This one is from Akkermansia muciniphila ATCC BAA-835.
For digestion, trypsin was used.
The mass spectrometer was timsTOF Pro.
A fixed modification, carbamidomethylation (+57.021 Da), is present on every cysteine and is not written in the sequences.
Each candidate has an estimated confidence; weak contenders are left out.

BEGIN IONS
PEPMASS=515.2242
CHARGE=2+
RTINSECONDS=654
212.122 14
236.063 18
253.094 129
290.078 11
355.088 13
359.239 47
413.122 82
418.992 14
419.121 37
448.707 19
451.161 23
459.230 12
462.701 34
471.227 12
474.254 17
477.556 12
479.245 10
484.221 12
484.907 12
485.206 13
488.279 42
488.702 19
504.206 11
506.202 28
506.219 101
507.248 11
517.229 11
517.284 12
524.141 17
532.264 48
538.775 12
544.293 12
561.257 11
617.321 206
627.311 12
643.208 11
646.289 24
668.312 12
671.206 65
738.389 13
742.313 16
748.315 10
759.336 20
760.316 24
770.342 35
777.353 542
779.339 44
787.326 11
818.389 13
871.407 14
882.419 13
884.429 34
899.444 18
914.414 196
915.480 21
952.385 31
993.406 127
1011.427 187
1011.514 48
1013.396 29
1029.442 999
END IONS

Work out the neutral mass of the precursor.
Take the m/z, subtract 1.00728, multiply what remains by 2, and you get 1028.434 Da.

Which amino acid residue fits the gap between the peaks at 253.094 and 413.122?
A gap of 160.028 fits cysteine (C) with carbamidomethylation, residue mass 160.031.

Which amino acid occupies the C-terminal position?
Arginine, i.e. R.

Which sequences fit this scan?
DHCEELAR
How sure: 99%

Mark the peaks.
{"359.24": "y3", "488.28": "y4", "617.32": "y5", "777.35": "y6", "914.41": "y7", "253.09": "b2", "413.12": "b3", "671.21": "b5", "759.34": "y6-H2O", "448.71": "y7-H2O^2", "643.21": "a5", "506.22": "parent-H2O^2", "1029.44": "parent", "290.08": "internal CE", "419.12": "internal CEE"}

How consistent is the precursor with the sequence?
The m/z should be 515.2245 in theory, so the error is -0.7 ppm.

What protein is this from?
Proline--tRNA ligase (proS, B2UL92), residues 324 to 331.

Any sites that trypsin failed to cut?
It has none.

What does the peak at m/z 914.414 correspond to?
m/z 914.414 is y7: the last 7 residues (HCEELAR), charge 1+.